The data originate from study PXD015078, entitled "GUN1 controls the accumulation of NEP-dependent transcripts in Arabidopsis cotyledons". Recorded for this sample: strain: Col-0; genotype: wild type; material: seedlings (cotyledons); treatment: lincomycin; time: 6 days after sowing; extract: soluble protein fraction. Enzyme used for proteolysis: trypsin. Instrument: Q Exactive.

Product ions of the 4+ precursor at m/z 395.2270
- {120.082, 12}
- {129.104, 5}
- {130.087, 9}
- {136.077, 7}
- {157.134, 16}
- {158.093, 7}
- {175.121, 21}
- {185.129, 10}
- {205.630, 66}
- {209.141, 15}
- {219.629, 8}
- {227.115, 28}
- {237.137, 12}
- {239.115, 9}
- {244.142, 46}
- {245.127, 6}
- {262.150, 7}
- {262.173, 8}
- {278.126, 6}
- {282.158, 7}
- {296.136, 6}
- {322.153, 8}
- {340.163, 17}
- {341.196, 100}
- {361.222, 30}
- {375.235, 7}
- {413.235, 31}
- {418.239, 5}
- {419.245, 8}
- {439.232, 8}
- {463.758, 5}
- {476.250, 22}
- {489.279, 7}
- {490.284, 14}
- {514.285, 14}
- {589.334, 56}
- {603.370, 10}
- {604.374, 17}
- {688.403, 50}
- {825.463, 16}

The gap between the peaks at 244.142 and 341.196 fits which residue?
A difference of 97.054 is observed; it matches proline (P), residue mass 97.053.

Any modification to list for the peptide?
No reportable modification.

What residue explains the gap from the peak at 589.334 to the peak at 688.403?
The difference is 99.069, which corresponds to valine (V), residue mass 99.068.

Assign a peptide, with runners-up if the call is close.
SRPPITTHVLDVSR (99%)

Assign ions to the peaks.
175.121 y1
262.150 y2
361.222 y3
476.250 y4
589.334 y5
688.403 y6
825.463 y7
413.235 y7(2+)
463.758 y8(2+)
514.285 y9(2+)
244.142 b2
341.196 b3
219.629 b4(2+)
158.093 y1-NH3
245.127 y2-NH3
227.115 b2-NH3
209.141 HV-CO internal
237.137 HV internal
239.115 TH internal
322.153 TTH-H2O internal
340.163 TTH internal
439.232 TTHV internal

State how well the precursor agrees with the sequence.
The calculated m/z equals 395.2244; accordingly, the error equals +6.6 ppm.